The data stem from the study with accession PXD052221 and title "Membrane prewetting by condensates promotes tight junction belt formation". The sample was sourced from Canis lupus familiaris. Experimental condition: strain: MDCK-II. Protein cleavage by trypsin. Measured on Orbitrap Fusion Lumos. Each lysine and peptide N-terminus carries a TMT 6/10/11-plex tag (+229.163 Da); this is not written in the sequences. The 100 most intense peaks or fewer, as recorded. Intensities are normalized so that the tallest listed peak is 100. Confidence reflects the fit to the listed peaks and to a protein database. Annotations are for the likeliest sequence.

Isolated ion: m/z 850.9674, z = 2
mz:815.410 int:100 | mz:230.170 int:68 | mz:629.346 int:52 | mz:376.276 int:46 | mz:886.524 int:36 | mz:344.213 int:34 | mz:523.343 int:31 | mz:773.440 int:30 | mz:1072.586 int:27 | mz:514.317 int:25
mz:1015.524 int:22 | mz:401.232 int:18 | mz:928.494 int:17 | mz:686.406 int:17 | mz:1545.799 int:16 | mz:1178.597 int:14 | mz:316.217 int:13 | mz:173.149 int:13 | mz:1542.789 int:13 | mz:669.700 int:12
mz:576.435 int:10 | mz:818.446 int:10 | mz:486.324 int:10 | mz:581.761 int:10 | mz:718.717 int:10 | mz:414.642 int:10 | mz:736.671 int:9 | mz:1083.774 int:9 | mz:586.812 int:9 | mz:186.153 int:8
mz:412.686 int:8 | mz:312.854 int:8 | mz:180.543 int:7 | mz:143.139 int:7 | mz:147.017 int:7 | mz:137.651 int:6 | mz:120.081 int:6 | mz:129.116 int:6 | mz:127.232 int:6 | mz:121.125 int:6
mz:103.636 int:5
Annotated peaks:
376.276  y1 +K
523.343  y2 +F
686.406  y3 +Y
773.440  y4 +S
886.524  y5 +I
1072.586  y7 +AD
344.213  b1 +N
401.232  b2 +G
514.317  b3 +L
629.346  b4 +D
815.410  b6 +AD
928.494  b7 +I
1015.524  b8 +S
1178.597  b9 +Y
316.217  a1
486.324  a3
120.081  F immonium
230.170  tag ion
Possible sequences:
  NGLDADISYFK: 0.99
Monoisotopic mass: 1699.9187 Da | Bonds covered: 9 of 10 | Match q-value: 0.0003 | Source protein: Dehydrogenase/reductase 7 (DHRS7, A0A8C0RXB8) | Protein positions: 322-332 | Organism: Canis lupus | Observed mass: 1699.920 Da | Residues whose order the peaks leave open: A5-D6